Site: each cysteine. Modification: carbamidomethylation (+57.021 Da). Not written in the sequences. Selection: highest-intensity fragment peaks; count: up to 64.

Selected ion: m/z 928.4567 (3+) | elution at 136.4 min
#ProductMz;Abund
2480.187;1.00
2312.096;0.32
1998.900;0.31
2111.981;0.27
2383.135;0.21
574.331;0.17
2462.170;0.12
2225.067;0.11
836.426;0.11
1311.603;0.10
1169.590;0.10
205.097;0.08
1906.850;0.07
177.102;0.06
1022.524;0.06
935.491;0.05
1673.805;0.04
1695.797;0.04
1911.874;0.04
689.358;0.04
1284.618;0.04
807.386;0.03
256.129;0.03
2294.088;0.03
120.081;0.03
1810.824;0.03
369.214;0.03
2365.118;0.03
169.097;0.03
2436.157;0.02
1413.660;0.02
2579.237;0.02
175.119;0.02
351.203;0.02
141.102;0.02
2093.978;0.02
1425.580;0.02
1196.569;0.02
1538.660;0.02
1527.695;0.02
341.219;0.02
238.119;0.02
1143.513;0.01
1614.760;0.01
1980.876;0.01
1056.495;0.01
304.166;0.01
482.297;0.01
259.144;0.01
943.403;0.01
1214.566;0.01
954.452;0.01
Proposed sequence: GFVPASLISTDFIEDFSVFDGQTIR, carrying a sodium ion in place of a proton (+21.982 Da) at an undetermined site (prob. 90%)
From protein: Small ribosomal subunit protein bS1 (rpsA, Q99U14)
Residues: 131-155
Organism: Staphylococcus aureus
Peak labels: 120.081 imm F | 141.102 int PA-CO | 169.097 int PA | 175.119 y1+ | 177.102 a2+ | 205.097 b2+ | 238.119 int PAS-H2O | 256.129 int PAS | 304.166 b3+ | 369.214 int PASL | 482.297 int PASLI | 574.331 y5+ | 689.358 y6+ | 836.426 y7+ | 935.491 y8+ | 1022.524 y9+ | 1056.495 y18++ | 1169.590 y10+ | 1284.618 y11+ | 1413.660 y12+ | 1614.760 b15+ | 1673.805 y14+ | 1810.824 y15+ | 1911.874 y16+ | 1980.876 y17-H2O+ | 1998.900 y17+ | 2093.978 y18-H2O+ | 2111.981 y18+ | 2225.067 y19+ | 2294.088 y20-H2O+ | 2312.096 y20+ | 2365.118 y21-H2O+ | 2383.135 y21+ | 2462.170 y22-H2O+ | 2480.187 y22+ | 2579.237 y23+

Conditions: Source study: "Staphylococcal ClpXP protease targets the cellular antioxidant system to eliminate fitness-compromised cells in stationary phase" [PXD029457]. Species: Staphylococcus aureus. The study asks how Staphylococcus aureus maintains population fitness in stationary phase after growth with excess glucose, proposing that acetate-induced protein damage triggers ClpXP-dependent cell death by degrading antioxidant capacity. Proteomes of a clpP mutant and wild type were compared in stationary phase, with three biological replicates per group. Proteolysis was carried out with trypsin. Instrument: Orbitrap Fusion Lumos.